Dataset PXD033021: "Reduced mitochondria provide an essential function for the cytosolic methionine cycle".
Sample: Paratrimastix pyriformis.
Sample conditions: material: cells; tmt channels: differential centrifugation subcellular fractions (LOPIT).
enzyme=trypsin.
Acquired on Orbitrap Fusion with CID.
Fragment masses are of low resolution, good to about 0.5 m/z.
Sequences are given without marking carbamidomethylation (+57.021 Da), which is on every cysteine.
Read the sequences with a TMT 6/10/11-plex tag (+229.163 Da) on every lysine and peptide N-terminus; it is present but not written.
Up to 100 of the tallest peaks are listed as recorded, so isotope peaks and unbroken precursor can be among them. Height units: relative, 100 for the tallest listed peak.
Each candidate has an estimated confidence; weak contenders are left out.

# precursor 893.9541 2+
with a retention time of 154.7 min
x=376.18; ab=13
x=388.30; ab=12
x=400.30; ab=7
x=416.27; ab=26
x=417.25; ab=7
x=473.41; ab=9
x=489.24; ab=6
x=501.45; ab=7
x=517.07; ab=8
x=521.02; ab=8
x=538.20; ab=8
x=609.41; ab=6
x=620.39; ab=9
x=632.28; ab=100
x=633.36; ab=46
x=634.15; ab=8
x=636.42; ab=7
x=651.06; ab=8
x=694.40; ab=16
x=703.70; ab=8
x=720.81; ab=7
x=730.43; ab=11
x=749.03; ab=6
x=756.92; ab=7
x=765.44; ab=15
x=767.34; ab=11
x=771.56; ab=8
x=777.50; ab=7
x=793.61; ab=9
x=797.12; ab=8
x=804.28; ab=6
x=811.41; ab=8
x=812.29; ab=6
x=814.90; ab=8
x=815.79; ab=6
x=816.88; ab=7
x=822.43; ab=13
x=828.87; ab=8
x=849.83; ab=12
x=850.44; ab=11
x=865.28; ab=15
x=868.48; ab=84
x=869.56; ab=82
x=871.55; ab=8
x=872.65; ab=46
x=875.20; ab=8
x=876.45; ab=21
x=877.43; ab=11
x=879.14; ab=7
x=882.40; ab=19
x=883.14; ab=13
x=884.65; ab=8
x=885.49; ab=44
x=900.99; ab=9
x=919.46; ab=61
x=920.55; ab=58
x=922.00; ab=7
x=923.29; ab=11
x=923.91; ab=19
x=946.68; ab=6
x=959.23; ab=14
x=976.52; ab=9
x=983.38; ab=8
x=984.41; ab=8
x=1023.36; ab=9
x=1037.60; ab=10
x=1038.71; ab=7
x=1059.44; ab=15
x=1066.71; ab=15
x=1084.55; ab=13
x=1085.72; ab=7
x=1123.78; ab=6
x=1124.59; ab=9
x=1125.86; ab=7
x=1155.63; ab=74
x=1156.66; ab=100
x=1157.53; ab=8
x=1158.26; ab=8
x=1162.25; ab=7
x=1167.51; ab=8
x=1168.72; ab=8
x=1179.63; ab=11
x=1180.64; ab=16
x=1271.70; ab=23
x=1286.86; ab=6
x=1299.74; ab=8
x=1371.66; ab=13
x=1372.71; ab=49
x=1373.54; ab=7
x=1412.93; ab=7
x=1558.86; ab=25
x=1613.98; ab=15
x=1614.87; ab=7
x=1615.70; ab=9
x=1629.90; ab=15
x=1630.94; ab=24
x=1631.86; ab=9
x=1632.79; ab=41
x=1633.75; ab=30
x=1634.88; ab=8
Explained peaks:
868.48 y7
983.38 y8
1084.55 y9
1155.63 y10
1371.66 y12
416.27 b1
632.28 b3
919.46 b6
1179.63 b8
376.18 y3-NH3
850.44 y7-H2O
388.30 a1
489.24 a2
417.25 b1 iso1
633.36 b3 iso1
1085.72 y9 iso1
Matches: {"WTDATDFLSQFAR": "99%"}
Modified residues: only the fixed ones | Chemical formula: C79[13C]4H120N19[15N]O24 | Monoisotopic mass: 1785.8889 Da | Precursor mass error: +2.7 ppm | Matched intensity: 29% | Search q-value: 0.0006 | Precursor neutral mass: 1785.894 Da | Order not shown by the fragments: T2-D3, F7-L8, S9-R13